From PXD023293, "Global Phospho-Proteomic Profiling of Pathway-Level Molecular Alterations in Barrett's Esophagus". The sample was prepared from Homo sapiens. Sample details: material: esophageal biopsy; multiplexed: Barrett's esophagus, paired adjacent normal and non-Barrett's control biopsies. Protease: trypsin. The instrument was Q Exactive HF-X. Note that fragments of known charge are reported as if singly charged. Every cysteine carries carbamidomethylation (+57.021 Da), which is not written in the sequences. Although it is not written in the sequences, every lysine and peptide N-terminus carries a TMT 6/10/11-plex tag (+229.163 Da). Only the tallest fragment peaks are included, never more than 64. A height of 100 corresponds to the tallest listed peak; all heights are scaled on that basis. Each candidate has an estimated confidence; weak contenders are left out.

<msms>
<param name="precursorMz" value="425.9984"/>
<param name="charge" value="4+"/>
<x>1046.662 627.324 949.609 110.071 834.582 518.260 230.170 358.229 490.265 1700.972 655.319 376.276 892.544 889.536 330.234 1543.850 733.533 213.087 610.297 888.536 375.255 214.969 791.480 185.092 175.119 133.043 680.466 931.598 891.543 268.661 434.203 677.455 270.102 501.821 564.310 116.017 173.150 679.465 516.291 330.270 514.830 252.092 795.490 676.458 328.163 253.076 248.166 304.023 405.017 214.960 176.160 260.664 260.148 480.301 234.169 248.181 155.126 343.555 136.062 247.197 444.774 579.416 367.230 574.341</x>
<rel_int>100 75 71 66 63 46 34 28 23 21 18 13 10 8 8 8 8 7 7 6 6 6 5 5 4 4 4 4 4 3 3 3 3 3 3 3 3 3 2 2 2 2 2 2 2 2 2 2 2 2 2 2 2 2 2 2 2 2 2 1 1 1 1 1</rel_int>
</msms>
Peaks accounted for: 376.28 y(1) +K, 733.53 y(2) +K, 834.58 y(3) +T, 949.61 y(4) +D, 1046.66 y(5) +P, 358.23 b(1) +Q, 518.26 b(2) +C, 655.32 b(3) +H, 328.16 b(3)^2, 434.20 b(5)^2 +PD, 931.60 y(4)-H2O, 514.83 y(5)-H2O^2, 330.23 a(1), 490.27 a(2), 627.32 a(3), 1700.97 prec, 185.09 internal-PD-CO, 213.09 internal-PD, 574.34 internal-DTK, 110.07 imm(H), 133.04 imm(C(cam)), 230.17 whole tag
Candidate: QCHPDTKK, 0.99
Modifications: only the fixed ones; Molecular formula: C65[13C]12H128N17[15N]3O20S; Monoisotopic mass: 1699.9648 Da; Precursor mass error: -0.2 ppm; Backbone bonds with an ion: 7 of 7; Precursor neutral mass: 1699.964 Da; Order not fixed by the main ion series: none